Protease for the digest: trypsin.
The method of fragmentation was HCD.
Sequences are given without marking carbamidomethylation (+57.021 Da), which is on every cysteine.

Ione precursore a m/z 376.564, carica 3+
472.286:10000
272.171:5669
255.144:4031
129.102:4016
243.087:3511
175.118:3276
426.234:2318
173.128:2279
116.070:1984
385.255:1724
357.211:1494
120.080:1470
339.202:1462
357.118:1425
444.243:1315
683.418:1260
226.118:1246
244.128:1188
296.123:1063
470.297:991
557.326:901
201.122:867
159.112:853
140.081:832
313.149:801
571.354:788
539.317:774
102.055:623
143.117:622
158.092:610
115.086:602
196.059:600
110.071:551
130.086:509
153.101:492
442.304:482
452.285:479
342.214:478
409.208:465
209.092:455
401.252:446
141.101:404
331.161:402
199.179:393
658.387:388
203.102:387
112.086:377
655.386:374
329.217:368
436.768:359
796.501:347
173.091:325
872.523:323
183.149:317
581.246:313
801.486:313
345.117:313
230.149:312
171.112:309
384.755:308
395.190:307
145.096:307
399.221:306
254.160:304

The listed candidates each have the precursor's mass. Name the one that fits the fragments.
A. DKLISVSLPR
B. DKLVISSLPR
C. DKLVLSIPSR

DKLISVSLPR (A). Tally of matched b and y ions: 10 for A, 6 for B and 4 for C.

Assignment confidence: 0.99
Interpreted peaks: [(112.09, "R-NH3 immonium"), (158.09, "y1-NH3"), (173.13, "IS-CO internal"), (175.12, "y1"), (201.12, "IS internal"), (226.12, "b2-H2O"), (244.13, "b2"), (254.16, "y2-H2O"), (255.14, "y2-NH3"), (272.17, "y2"), (329.22, "a3"), (339.20, "b3-H2O"), (357.21, "b3"), (385.26, "y3"), (442.30, "a4"), (452.29, "b4-H2O"), (470.30, "b4"), (472.29, "y4"), (539.32, "b5-H2O"), (557.33, "b5"), (571.35, "y5"), (658.39, "y6")]